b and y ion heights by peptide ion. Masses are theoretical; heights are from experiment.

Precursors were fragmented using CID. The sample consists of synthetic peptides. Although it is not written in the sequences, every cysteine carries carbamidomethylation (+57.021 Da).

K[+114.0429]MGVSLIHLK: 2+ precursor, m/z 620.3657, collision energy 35
260.197	90	y2
309.157	20	b5(2+)
312.216	10	y5(2+)
355.732	60	y6(2+)
374.186	290	b2
397.256	210	y3
431.207	80	b3
433.777	10	y8(2+)
490.771	190	b8(2+)
499.297	50	y9(2+)
510.340	110	y4
530.276	320	b4
547.313	160	b9(2+)
710.456	380	y6
730.392	90	b6
809.524	90	y7
843.476	190	b7
866.546	999	y8
980.535	190	b8
997.586	120	y9
1093.619	140	b9

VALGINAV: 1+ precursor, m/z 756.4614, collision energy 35
303.166	60	y3
341.218	190	b4
416.250	80	y4
454.302	420	b5
473.272	200	y5
568.345	340	b6
586.356	719	y6
639.382	999	b7
657.393	70	y7

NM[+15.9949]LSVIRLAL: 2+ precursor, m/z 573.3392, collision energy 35
203.139	37	y2
262.086	225	b2
316.223	37	y3
342.742	50	y6(2+)
375.170	162	b3
386.258	25	y7(2+)
415.731	75	b7(2+)
442.800	137	y8(2+)
462.202	125	b4
472.324	587	y4
507.792	999	b9(2+)
516.318	237	y9(2+)
561.270	125	b5
585.408	250	y5
674.354	75	b6
684.477	187	y6
771.509	387	y7
830.455	100	b7
884.593	375	y8
943.539	112	b8
1014.576	37	b9

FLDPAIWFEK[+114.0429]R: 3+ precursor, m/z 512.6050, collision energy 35
175.119	20	y1
209.132	10	y2(2+)
261.160	120	b2
273.653	10	y3(2+)
347.188	80	y4(2+)
376.187	70	b3
417.257	70	y2
440.227	180	y5(2+)
496.769	60	y6(2+)
532.288	20	y7(2+)
544.277	70	b5
546.299	90	y3
580.814	330	y8(2+)
638.328	999	y9(2+)
657.361	160	b6
693.368	130	y4
694.870	130	y10(2+)
843.440	50	b7
879.447	70	y5

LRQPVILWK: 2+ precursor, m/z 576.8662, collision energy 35
270.192	90	b2
297.690	80	b5(2+)
333.192	330	y2
354.232	40	b6(2+)
398.251	60	b3
410.774	60	b7(2+)
446.276	200	y3
495.304	30	b4
503.813	60	b8(2+)
520.324	20	y8(2+)
559.360	300	y4
594.372	120	b5
707.456	430	b6
755.481	70	y6
820.540	999	b7
883.540	50	y7
1006.620	400	b8

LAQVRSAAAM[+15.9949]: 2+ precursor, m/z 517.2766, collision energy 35
166.053	340	y1
185.128	70	b2
237.090	420	y2
308.127	410	y3
313.187	150	b3
379.165	50	y4
399.235	40	b8(2+)
412.255	150	b4
425.216	599	y8(2+)
434.754	60	b9(2+)
460.735	150	y9(2+)
466.197	220	y5
568.357	270	b5
622.298	370	y6
655.389	90	b6
721.366	370	y7
726.426	799	b7
797.463	869	b8
849.425	270	y8
868.500	999	b9
920.462	50	y9

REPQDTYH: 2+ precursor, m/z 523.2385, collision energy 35
156.077	210	y1
286.151	80	b2
319.140	110	y2
364.172	20	b6(2+)
420.188	250	y3
445.704	20	b7(2+)
511.262	140	b4
535.215	40	y4
626.289	450	b5
663.273	30	y5
727.337	220	b6
760.326	100	y6
889.369	20	y7
890.400	999	b7

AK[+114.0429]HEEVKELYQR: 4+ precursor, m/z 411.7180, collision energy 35
175.119	50	y1
226.124	50	b3(2+)
233.624	50	y3(2+)
290.646	70	b4(2+)
303.178	210	y2
312.515	20	y7(3+)
312.835	20	b7(3+)
314.182	50	b2
355.167	60	b5(2+)
355.849	50	b8(3+)
393.544	559	b9(3+)
418.735	80	y6(2+)
444.230	599	y10(3+)
447.898	40	b10(3+)
451.241	90	b3
466.241	300	y3
468.749	350	b7(2+)
490.584	30	b11(3+)
524.943	100	y11(3+)
533.270	360	b8(2+)
579.325	120	y4
580.284	40	b4
589.812	20	b9(2+)
597.312	340	y9(2+)
665.841	999	y10(2+)
708.367	100	y5
709.326	40	b5
808.395	30	b6

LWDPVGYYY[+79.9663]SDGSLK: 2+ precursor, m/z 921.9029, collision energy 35
300.171	40	b2
347.229	20	y3
404.250	60	y4
415.198	150	b3
425.173	40	y7(2+)
512.250	40	b4
519.277	100	y5
588.236	20	y9(2+)
606.309	70	y6
611.319	120	b5
616.747	100	y10(2+)
666.281	70	y11(2+)
668.340	100	b6
714.808	999	y12(2+)
772.321	529	y13(2+)
831.404	210	b7
849.339	120	y7
865.361	210	y14(2+)
994.467	60	b8
1012.402	270	y8
1175.466	140	y9
1232.487	569	y10
1237.497	50	b9
1324.529	60	b10
1331.556	60	y11
1428.608	460	y12
1439.556	30	b11
1496.577	30	b12
1543.635	190	y13
1583.609	10	b13
1696.693	30	b14

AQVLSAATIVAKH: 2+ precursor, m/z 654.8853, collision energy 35
200.103	83	b2
284.172	125	y2
299.171	416	b3
355.209	166	y3
412.255	208	b4
449.261	42	y9(2+)
454.277	583	y4
499.287	208	b5
505.803	208	y10(2+)
555.338	624	y11(2+)
567.361	250	y5
570.325	125	b6
577.351	125	b12(2+)
619.367	166	y12(2+)
641.362	83	b7
668.409	250	y6
739.446	458	y7
742.409	125	b8
810.483	500	y8
855.493	166	b9
897.515	999	y9
954.562	125	b10
1010.599	749	y10
1025.599	125	b11
1109.668	250	y11
1153.694	291	b12

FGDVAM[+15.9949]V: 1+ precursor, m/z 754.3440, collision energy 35
265.122	140	y2
320.124	110	b3
336.159	290	y3
419.193	60	b4
435.227	60	y4
490.230	420	b5
550.254	80	y5
607.276	30	y6
637.265	999	b6